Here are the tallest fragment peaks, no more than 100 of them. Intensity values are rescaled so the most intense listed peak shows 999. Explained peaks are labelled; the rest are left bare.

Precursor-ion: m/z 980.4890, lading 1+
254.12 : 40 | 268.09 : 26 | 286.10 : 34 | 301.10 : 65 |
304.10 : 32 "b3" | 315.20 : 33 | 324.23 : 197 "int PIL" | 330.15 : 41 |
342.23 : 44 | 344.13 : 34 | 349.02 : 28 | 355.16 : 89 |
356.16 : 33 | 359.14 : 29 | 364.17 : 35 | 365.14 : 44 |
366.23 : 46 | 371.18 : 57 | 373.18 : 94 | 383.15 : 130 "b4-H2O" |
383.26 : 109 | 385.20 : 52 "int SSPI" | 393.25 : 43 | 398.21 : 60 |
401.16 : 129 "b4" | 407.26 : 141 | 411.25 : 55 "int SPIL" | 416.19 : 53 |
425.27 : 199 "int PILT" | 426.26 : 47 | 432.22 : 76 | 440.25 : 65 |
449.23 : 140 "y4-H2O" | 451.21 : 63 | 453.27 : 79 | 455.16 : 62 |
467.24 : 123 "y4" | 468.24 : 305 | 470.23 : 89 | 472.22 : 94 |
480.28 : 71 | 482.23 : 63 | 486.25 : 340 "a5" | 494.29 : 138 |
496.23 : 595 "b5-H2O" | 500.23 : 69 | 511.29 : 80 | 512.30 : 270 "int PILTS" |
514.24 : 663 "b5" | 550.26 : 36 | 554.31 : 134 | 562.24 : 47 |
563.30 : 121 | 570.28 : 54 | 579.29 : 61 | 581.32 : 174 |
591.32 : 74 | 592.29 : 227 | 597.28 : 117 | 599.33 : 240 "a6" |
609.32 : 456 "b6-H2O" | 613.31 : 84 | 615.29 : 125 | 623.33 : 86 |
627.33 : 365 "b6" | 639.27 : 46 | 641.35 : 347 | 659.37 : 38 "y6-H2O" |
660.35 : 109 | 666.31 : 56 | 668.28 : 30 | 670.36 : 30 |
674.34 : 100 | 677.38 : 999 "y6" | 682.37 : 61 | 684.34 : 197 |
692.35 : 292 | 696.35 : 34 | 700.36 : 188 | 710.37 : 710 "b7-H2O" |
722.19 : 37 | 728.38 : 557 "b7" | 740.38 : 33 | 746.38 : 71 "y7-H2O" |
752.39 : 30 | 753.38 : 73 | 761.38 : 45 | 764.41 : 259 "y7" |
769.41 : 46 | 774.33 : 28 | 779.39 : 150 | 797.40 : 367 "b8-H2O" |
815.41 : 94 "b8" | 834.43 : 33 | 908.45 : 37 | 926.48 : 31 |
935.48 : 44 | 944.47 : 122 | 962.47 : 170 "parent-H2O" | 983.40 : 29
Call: ESSPILTSF
Match probability: 99%
Modifications: none | Formula: C44H69N9O16 | Calculated monoisotopic mass: 979.4862 Da | Error: -4.6 ppm | Source protein: Phosphatidylinositol 3-kinase catalytic subunit type 3 (PIK3C3, Q8NEB9) | Protein positions: 242-250 | Protein's organism: Homo sapiens | Neutral mass: 979.482 Da | Order not shown by the fragments: E1-S2

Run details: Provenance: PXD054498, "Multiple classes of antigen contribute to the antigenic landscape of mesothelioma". The sample material stems from Homo sapiens. The sample: material: pleural effusion cells; clinical group: epithelioid malignant pleural mesothelioma; extract: HLA class I peptides (W6/32 immunoprecipitation). Enzyme: none (no digestion step). Instrument of acquisition: Bruker Daltonics timsTOF series.